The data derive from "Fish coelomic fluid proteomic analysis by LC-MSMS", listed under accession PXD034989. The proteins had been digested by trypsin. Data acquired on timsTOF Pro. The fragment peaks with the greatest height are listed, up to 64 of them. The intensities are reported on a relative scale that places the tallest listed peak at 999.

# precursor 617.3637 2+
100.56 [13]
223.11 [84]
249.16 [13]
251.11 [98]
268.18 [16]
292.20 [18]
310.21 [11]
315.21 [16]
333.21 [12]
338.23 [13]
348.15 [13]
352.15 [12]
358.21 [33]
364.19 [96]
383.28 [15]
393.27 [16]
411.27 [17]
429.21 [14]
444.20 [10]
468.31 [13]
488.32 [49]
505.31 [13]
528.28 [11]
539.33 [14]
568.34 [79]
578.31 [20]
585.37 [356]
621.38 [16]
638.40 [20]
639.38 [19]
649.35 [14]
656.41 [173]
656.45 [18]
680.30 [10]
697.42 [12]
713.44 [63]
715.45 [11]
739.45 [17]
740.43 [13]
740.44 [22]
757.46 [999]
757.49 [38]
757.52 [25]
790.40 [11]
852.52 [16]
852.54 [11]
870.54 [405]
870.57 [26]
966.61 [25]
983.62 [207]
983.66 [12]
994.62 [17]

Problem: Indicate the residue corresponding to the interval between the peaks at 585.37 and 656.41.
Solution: Subtraction gives 71.04, which matches the residue mass of alanine (A) (71.04).

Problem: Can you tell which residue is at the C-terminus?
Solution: Arginine, written R.

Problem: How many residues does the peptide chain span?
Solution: Residue count: 11.

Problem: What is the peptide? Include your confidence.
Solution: SYLITAPLSLR
Assignment confidence: 99%

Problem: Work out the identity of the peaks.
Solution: [(488.32, "y4"), (585.37, "y5"), (656.41, "y6"), (757.46, "y7"), (870.54, "y8"), (983.62, "y9"), (251.11, "b2"), (364.19, "b3"), (578.31, "b5"), (649.35, "b6"), (358.21, "y3-NH3"), (568.34, "y5-NH3"), (638.40, "y6-H2O"), (639.38, "y6-NH3"), (739.45, "y7-H2O"), (740.43, "y7-NH3"), (852.52, "y8-H2O"), (223.11, "a2")]

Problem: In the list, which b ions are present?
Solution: b2, b3, b5 and b6.

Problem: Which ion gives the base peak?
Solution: What appears at m/z 757.46 is y7, namely the last 7 residues (TAPLSLR), charge 1+.